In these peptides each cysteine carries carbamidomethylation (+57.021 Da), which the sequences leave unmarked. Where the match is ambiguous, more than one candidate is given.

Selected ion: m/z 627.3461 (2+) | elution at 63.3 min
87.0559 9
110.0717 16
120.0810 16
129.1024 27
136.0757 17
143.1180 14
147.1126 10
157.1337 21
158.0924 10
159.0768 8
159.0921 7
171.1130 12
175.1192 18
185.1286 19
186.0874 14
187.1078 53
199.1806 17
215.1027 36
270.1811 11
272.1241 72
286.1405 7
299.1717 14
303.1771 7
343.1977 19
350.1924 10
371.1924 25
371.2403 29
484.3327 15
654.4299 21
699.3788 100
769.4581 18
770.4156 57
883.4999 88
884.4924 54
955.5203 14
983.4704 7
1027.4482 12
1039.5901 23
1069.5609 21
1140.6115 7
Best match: LANADDGLLPVR - 99%
Formula: C54H92N16O18 | Theoretical neutral mass: 1252.6776 Da | Precursor mass error: +0.1 ppm | Protein: DUF4159 domain-containing protein (F7D13_00505, A0ABX6EF96) | Residues: 393-404 | Stretches of unproven order: G7-L9, P10-V11
What each peak is:
87.0559 9 Imm-N
110.0717 16 ?
120.0810 16 ?
129.1024 27 ?
136.0757 17 ?
143.1180 14 ?
147.1126 10 ?
157.1337 21 a2
158.0924 10 y1-17
159.0768 8 ?
159.0921 7 ?
171.1130 12 ?
175.1192 18 y1
185.1286 19 b2
186.0874 14 ?
187.1078 53 ?
199.1806 17 ?
215.1027 36 ?
270.1811 11 ?
272.1241 72 ?
286.1405 7 internal DGL
299.1717 14 b3
303.1771 7 ?
343.1977 19 ?
350.1924 10 ?
371.1924 25 ?
371.2403 29 y3
484.3327 15 ?
654.4299 21 y6
699.3788 100 ?
769.4581 18 y7
770.4156 57 ?
883.4999 88 ?
884.4924 54 y8
955.5203 14 y9
983.4704 7 ?
1027.4482 12 ?
1039.5901 23 ?
1069.5609 21 y10
1140.6115 7 y11

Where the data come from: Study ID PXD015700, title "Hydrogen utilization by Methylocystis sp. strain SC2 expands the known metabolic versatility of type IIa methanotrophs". Species of origin: Methylocystis hydrogenophila. Sample conditions: strain: SC2; material: cells. Proteolytic enzyme: trypsin. What were the spectra measured on? Q Exactive.